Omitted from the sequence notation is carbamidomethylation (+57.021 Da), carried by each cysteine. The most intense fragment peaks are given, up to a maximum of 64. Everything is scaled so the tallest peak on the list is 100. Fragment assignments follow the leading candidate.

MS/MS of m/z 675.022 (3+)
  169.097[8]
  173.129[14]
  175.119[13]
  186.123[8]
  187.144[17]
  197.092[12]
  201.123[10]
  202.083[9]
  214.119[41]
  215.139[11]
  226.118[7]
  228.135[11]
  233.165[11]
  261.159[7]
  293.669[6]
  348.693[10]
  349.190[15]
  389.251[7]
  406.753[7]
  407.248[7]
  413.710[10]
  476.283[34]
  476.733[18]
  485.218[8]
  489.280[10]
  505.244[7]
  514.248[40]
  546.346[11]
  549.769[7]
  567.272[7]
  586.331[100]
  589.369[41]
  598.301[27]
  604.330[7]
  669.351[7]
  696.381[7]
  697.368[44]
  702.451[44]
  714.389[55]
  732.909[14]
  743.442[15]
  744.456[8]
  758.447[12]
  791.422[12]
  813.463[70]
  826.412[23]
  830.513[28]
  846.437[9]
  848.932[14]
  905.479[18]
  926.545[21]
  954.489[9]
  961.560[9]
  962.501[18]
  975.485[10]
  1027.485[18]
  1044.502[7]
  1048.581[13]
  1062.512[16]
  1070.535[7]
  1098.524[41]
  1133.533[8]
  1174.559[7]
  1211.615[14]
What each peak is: y3+ +NKK at 389.251 | y4+ +S at 476.283 | y5+ +L at 589.369 | y6+ +L at 702.451 | y7+ +Q at 830.513 | y8+ +M at 961.560 | y9+ +S at 1048.581 | y13++ at 791.422 | y14++ +D at 848.932 | y15++ +L at 905.479 | y16++ +N at 962.501 | b2+ +VN at 214.119 | b7+ at 846.437 | b8+ +E at 975.485 | b9+ +S at 1062.512 | y7-H2O++ at 406.753 | y7-NH3++ at 407.248 | b2-NH3+ at 197.092 | b9-H2O+ at 1044.502 | a2+ at 186.123 | precursor-NH3+++ at 669.351
Putative peptide: VNLDKEFESMQLLSNKK
Match probability: 99%
Other candidates: n/a
Share of listed intensity explained: 32%
Backbone bonds with an ion: 12 of 16
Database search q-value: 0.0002
Stretches of unproven order: K5-F7, N15-K17

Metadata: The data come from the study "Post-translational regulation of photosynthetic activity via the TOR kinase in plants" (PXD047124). The sample derives from Nicotiana benthamiana. Conditions of this sample: material: leaf; treatment: AZD-8055 (TOR inhibitor); dose: 10 µM. Digestion enzyme: trypsin. Data were collected with HCD fragmentation on Q Exactive.